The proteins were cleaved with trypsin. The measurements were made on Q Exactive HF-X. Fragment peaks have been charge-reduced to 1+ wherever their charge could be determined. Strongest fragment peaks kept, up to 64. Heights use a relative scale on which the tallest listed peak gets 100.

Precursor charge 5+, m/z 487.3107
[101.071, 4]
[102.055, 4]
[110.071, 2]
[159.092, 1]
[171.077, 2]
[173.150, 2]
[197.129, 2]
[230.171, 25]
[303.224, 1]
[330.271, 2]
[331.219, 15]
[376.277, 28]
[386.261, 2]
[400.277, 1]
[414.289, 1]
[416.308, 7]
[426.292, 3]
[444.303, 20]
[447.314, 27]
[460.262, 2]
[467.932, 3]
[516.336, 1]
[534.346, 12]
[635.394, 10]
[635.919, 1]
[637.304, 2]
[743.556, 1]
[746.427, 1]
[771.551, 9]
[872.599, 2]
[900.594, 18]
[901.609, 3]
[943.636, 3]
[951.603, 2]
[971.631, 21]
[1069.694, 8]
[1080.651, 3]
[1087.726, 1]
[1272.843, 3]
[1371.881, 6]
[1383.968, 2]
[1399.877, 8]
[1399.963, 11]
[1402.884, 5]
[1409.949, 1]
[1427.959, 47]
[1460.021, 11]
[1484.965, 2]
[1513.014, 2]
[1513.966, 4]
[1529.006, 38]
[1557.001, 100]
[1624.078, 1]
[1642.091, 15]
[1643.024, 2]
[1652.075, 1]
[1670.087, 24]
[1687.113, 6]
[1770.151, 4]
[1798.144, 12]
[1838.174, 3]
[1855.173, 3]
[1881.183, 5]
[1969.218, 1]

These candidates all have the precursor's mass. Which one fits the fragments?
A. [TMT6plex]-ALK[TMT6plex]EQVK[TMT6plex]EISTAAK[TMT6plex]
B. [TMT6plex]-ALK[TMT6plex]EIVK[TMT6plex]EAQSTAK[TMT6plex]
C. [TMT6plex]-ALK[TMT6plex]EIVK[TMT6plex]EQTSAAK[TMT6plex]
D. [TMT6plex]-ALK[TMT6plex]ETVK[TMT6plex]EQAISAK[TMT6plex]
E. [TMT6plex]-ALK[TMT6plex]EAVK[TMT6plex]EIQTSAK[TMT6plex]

E, [TMT6plex]-ALK[TMT6plex]EAVK[TMT6plex]EIQTSAK[TMT6plex]. Matches among the b and y ions: 6 for A, 8 for B, 5 for C, 6 for D and 12 for E.

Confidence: 99%
Peak identities: Imm-Q = 101.071, Imm-E = 102.055, tag ion = 230.171, y1 = 376.277, b2 = 414.289, y2 = 447.314, y3-H2O = 516.336, y3 = 534.346, y4 = 635.394, a3 = 743.556, y5-NH3 = 746.427, b3 = 771.551, a4 = 872.599, b4 = 900.594, a5 = 943.636, b5 = 971.631, a7 = 1399.963, b7-H2O = 1409.949, b7 = 1427.959, a8 = 1529.006, b8 = 1557.001, a9 = 1642.091, b9-H2O = 1652.075, b9 = 1670.087, a10 = 1770.151, b10 = 1798.144, b11-H2O = 1881.183